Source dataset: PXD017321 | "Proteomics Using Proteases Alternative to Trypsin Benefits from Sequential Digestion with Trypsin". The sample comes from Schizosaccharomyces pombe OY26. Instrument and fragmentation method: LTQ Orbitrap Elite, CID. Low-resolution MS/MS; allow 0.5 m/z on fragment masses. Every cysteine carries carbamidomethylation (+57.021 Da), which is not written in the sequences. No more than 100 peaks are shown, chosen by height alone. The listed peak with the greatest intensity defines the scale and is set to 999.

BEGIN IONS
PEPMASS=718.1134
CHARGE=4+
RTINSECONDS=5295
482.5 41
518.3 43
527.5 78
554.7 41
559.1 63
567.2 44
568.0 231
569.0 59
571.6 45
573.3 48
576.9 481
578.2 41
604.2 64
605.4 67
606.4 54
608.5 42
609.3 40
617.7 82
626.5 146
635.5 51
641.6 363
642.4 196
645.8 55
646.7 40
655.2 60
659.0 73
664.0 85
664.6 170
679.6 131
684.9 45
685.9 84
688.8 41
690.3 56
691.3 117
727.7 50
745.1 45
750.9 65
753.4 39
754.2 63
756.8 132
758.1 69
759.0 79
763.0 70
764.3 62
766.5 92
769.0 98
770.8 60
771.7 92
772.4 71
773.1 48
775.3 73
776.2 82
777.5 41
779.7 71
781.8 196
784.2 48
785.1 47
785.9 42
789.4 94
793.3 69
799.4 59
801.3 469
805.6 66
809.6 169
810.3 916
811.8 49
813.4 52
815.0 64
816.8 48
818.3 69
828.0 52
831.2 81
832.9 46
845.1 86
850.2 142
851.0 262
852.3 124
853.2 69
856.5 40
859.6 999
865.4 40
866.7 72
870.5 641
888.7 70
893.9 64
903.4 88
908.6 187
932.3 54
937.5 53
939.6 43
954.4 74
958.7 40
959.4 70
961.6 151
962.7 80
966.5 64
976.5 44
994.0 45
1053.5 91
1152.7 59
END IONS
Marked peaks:
- 576.9: b11++
- 626.5: b12++
- 664.6: y13++
- 685.9: b20+++
- 766.5: b22+++
- 781.8: y15++
- 810.3: y16++
- 852.3: b8+
- 853.2: b8+ iso1
- 859.6: y17++
- 870.5: b25+++
- 908.6: b26+++ or y18++
- 939.6: b9+
- 1053.5: b10+
Rank 1: DIGHINTTSNVVGYAPDDKGLEKALNGA [90%]
Mods: none; Elemental formula: C123H197N35O44; Monoisotopic mass: 2868.4254 Da; Error: -0.3 ppm; Share of listed intensity explained: 38%; Bond coverage: 10 of 27; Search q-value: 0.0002; From protein: Malate dehydrogenase, mitochondrial (MDH1, Q9Y7R8); Position in protein: 71-98; Residues whose order the peaks leave open: D1-T8, Y14-A15, P16-G20, L21-E22, K23-L25, N26-A28